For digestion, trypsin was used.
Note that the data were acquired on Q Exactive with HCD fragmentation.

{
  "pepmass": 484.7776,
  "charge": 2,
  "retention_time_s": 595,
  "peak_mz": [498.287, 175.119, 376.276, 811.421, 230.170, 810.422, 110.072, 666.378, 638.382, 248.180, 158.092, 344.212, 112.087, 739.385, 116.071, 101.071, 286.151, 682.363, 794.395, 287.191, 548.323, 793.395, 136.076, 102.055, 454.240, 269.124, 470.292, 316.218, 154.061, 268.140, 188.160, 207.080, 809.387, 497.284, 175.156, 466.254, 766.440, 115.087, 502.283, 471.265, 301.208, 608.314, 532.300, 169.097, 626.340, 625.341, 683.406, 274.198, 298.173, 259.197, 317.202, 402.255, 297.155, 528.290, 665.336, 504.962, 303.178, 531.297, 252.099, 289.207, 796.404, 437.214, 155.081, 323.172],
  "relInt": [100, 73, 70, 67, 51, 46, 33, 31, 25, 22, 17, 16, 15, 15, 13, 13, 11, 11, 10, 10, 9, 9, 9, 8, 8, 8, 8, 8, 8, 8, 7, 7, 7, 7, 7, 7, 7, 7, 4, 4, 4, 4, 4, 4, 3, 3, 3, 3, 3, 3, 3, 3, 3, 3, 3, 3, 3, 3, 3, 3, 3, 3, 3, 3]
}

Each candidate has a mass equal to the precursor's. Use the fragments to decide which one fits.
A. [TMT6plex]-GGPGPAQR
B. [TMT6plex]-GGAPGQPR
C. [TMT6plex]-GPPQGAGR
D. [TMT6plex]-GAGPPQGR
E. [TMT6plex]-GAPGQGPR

A
Matching the b and y ions to the spectrum gives 10 for A, 5 for B, 5 for C, 3 for D and 3 for E.

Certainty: firm, 99%
Peak annotations: 101.07 = imm(Q) | 112.09 = imm(R-NH3) | 158.09 = y1-NH3 | 175.12 = y1 | 230.17 = whole tag | 259.20 = a1 | 286.15 = y2-NH3 | 287.19 = b1 | 297.16 = internal PAQ | 303.18 = y2 | 316.22 = a2 | 323.17 = internal PGPA | 344.21 = b2 | 454.24 = y4-NH3 | 470.29 = a4 | 471.27 = y4 | 498.29 = b4 | 528.29 = y5 | 608.31 = y6-NH3 | 625.34 = y6 | 638.38 = a6 | 665.34 = y7-NH3 | 666.38 = b6 | 682.36 = y7